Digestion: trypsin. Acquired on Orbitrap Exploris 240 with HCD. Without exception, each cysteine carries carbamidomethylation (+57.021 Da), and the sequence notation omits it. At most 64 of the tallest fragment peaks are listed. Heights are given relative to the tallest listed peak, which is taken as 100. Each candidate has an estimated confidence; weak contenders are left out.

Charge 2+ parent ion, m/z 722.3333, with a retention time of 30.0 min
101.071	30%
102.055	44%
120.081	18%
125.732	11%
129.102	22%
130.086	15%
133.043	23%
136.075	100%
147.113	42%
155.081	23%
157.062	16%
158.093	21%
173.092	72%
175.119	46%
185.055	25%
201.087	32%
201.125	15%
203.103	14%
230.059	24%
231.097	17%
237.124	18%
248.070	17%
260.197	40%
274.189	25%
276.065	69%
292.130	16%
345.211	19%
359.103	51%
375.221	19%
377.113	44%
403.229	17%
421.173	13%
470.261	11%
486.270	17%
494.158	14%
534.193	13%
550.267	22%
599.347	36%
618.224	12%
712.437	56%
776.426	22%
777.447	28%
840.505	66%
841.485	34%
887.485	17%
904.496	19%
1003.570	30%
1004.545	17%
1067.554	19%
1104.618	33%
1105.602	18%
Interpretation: CDTYQLIM(+15.99)EVR
Confidence: 0.99
PTMs: oxidation on M8 | Elemental formula: C60H98N16O21S2 | Bonds covered: 8 of 10 | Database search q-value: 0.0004 | Observed mass: 1442.652 Da | Residues whose order the peaks leave open: C1-D2
Explained peaks:
y1	175.119
y2	274.189
y3	403.229
y4	550.267
y6	776.426
y7	904.496
y8	1067.554
b2	276.065
b3	377.113
y1-NH3	158.093
y4-CH4SO	486.270
y6-CH4SO	712.437
b3-H2O	359.103
a1	133.043
a2	248.070
Q immonium	101.071
E immonium	102.055
Y immonium	136.075